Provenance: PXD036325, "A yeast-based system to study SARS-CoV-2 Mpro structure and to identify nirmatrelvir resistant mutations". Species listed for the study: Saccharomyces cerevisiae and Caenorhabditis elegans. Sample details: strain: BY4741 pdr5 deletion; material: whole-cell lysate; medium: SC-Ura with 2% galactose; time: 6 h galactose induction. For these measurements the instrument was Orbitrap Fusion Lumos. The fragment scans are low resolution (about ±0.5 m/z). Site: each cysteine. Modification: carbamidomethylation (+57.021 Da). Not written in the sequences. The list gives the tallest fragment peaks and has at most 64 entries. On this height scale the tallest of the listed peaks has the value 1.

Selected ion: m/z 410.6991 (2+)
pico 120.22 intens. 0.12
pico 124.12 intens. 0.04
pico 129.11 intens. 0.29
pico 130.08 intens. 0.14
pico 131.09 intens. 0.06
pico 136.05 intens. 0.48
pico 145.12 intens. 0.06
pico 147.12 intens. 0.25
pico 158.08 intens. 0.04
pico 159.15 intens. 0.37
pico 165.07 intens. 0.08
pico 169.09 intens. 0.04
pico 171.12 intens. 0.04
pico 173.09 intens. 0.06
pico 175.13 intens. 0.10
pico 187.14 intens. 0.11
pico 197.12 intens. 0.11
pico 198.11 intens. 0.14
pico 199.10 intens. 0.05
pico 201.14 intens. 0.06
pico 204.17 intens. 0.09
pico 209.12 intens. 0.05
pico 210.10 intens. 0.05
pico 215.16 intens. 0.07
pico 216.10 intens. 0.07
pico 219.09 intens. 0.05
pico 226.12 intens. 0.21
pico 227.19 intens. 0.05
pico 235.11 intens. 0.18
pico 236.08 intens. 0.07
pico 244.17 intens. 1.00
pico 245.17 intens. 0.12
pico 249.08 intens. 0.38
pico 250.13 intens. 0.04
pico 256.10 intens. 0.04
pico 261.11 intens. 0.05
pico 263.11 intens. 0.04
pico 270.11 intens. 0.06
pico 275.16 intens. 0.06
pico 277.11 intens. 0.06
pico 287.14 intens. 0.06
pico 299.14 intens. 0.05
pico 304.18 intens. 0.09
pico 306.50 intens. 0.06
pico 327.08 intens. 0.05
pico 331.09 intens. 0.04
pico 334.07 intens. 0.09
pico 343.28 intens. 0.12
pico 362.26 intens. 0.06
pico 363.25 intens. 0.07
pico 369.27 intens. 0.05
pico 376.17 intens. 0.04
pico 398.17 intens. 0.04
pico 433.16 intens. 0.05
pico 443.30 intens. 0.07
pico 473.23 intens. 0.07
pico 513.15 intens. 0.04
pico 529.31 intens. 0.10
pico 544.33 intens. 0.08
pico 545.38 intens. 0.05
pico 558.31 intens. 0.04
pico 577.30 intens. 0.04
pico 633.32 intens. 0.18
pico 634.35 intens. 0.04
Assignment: GSM[+15.9949]ADVPK (prob. 99%)
Mass error: +4.9 ppm
Intensity explained: 31%
Residues whose order the peaks leave open: G1-S2
Annotation: y1-H2O (129.11), b2 (145.12), y1 (147.12), y2-H2O (226.12), y2 (244.17), y3 (343.28), b4 (363.25), y5 (529.31), b6 (577.30)